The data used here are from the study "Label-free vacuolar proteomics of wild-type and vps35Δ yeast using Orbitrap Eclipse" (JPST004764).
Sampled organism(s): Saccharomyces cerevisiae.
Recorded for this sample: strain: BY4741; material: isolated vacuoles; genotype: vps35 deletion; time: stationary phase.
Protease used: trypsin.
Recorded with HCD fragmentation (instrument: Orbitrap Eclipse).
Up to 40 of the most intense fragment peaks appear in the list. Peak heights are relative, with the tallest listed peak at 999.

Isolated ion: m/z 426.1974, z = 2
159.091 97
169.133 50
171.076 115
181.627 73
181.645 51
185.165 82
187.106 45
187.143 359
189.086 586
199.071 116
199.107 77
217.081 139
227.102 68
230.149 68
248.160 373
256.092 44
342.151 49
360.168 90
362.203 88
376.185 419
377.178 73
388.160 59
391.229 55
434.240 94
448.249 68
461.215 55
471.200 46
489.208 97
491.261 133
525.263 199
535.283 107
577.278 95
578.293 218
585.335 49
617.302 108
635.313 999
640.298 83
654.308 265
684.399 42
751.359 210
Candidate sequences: {"DTGSGWTK": "very strong"}
Mods: none
Chemical formula: C36H54N10O14
Calculated monoisotopic mass: 850.3821 Da
Error: -2.2 ppm
Backbone bonds with an ion: 5 of 7
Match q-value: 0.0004
Order not shown by the fragments: D1-T2, T7-K8
Fragment annotation:
159.091 97 immonium W
169.133 50 ?
171.076 115 ?
181.627 73 ?
181.645 51 ?
185.165 82 ?
187.106 45 ?
187.143 359 ?
189.086 586 a2
199.071 116 b2-H2O
199.107 77 ?
217.081 139 b2
227.102 68 ?
230.149 68 y2-H2O
248.160 373 y2
256.092 44 b3-H2O
342.151 49 ?
360.168 90 y7-NH3++
362.203 88 ?
376.185 419 ?
377.178 73 ?
388.160 59 internal GSGW
391.229 55 ?
434.240 94 y3
448.249 68 ?
461.215 55 ?
471.200 46 ?
489.208 97 ?
491.261 133 y4
525.263 199 ?
535.283 107 ?
577.278 95 ?
578.293 218 y5
585.335 49 ?
617.302 108 y6-H2O
635.313 999 y6
640.298 83 ?
654.308 265 ?
684.399 42 ?
751.359 210 ?
Likely also present: VPEYSGAK/2 at m/z 425.72, with 362.203 y4 | 525.263 y5 | 654.308 y6 | 751.359 y7